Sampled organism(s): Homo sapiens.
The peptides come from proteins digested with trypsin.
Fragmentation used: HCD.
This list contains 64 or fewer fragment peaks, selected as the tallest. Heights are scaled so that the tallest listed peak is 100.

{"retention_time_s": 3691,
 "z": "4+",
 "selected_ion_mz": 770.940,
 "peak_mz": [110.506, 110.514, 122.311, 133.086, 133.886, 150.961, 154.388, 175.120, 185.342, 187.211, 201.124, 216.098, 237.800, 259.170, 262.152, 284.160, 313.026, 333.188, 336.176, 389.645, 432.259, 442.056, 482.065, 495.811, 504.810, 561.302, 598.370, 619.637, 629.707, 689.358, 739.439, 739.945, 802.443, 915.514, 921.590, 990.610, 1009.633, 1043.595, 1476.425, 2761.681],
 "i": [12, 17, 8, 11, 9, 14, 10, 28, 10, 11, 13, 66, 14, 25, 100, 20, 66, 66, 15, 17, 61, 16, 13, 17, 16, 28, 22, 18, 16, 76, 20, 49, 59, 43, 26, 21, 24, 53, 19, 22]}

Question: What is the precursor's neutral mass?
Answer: 3079.731 Da = 4 × (m/z − 1.00728).

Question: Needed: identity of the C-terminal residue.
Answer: It is arginine (R).

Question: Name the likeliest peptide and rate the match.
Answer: SQILRPLLSLENLGTTTTVQLLQEVASR
Certainty: 99%
Alternatives: nothing close

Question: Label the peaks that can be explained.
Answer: y2 = 262.152, y6 = 689.358, y3 = 333.188, b2 = 216.098, y4 = 432.259, y7 = 802.443, y9 = 1043.595, y8 = 915.514, y1 = 175.120, y5 = 561.302, b8 = 921.590, b5 = 598.370, b9-H2O = 990.610, b13++ = 739.439, b9-H2O++ = 495.811, b9++ = 504.810, y6-H2O++ = 336.176, int. LS = 201.124